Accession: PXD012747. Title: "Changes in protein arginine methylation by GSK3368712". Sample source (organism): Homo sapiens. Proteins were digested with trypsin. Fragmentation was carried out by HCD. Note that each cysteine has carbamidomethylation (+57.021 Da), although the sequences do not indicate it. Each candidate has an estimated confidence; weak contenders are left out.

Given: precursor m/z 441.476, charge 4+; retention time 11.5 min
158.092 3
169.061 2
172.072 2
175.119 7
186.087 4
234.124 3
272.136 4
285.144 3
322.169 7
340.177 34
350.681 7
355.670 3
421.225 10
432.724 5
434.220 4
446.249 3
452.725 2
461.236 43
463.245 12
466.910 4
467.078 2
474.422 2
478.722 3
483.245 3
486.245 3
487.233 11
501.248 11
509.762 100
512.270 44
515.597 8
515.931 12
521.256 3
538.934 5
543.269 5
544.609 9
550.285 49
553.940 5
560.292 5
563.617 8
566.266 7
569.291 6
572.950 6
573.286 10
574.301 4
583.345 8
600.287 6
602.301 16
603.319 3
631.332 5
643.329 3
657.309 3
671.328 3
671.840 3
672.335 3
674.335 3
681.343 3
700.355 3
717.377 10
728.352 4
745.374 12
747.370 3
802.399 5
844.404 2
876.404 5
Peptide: GGNFR(me2)GGAPGNR(me2)GGYNR, 0.85; else something unlisted, 0.15
Formula: C74H115N29O22 | Intensity explained: 68% | Bond coverage: 11 of 16 | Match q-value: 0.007 | From protein: Heterogeneous nuclear ribonucleoprotein U (HNRNPU, Q00839) | Organism: Homo sapiens | Measured neutral mass: 1761.875 Da
Explained peaks: 158.092 [y1-17] | 172.072 [int(GN)] | 175.119 [y1] | 186.087 [int(GGA)] | 272.136 [y2-17] | 340.177 [y9^3] | 432.724 [y7^2] | 446.249 [int(NFR(me2))] | 452.725 [y8-17^2] | 461.236 [y8^2] | 463.245 [y13^3] | 501.248 [y9-17^2] | 509.762 [y9^2] | 512.270 [y14^3] | 543.269 [b5-17] | 550.285 [y15^3] | 560.292 [b5] | 566.266 [y5] | 569.291 [y16^3] | 600.287 [b6-17] | 602.301 [y12^2] | 657.309 [b7-17] | 674.335 [b7] | 717.377 [a8] | 728.352 [b8-17] | 745.374 [b8]